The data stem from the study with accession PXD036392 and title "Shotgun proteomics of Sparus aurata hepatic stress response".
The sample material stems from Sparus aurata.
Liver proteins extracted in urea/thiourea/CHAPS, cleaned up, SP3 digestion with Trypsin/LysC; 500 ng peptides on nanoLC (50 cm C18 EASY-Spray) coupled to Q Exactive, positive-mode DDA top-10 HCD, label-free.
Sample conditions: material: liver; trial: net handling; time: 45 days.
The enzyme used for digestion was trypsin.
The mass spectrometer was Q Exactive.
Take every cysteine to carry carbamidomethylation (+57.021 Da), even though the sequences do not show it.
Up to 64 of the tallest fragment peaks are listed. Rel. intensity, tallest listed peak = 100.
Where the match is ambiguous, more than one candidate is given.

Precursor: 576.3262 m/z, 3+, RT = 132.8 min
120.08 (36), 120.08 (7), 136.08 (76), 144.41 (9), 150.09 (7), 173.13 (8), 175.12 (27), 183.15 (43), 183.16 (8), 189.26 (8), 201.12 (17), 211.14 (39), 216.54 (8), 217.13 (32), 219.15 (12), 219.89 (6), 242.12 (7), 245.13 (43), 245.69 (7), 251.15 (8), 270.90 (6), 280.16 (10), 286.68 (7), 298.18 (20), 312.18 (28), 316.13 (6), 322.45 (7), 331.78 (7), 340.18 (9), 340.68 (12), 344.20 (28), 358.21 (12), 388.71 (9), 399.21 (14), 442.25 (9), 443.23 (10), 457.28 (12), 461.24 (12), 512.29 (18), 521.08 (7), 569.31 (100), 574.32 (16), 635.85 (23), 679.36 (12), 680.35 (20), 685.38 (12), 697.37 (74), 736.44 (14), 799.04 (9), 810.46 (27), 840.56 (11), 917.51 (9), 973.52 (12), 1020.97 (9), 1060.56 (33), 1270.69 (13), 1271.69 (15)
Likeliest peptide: LPFVPLSYIQGLSHR (very high, 99%)
Formula: C82H127N21O20 | Theoretical neutral mass: 1725.9566 Da | Matched intensity: 83% | Cleavages seen: 12 of 14 | Species: Sparus aurata | Order not fixed by the main ion series: L1-P2, P5-L6
Matched peaks: imm F at 120.08, imm Y at 136.08, internal LS-CO at 173.13, y1+ at 175.12, a2+ at 183.15, internal LS at 201.12, b2+ at 211.14, internal PF-CO at 217.13, internal PF at 245.13, internal PLS-H2O at 280.16, internal PLS at 298.18, y2+ at 312.18, y6-H2O++ at 340.18, y6-NH3++ at 340.68, internal PFV at 344.20, b3+ at 358.21, y3+ at 399.21, b4+ at 457.28, internal PLSY at 461.24, y4+ at 512.29, y5+ at 569.31, internal PLSYI at 574.32, y11++ at 635.85, y6-H2O+ at 679.36, y6-NH3+ at 680.35, y12++ at 685.38, y6+ at 697.37, b7-H2O+ at 736.44, y7+ at 810.46, b8+ at 917.51, y8+ at 973.52, y9+ at 1060.56, y11+ at 1270.69, y11+ isotope at 1271.69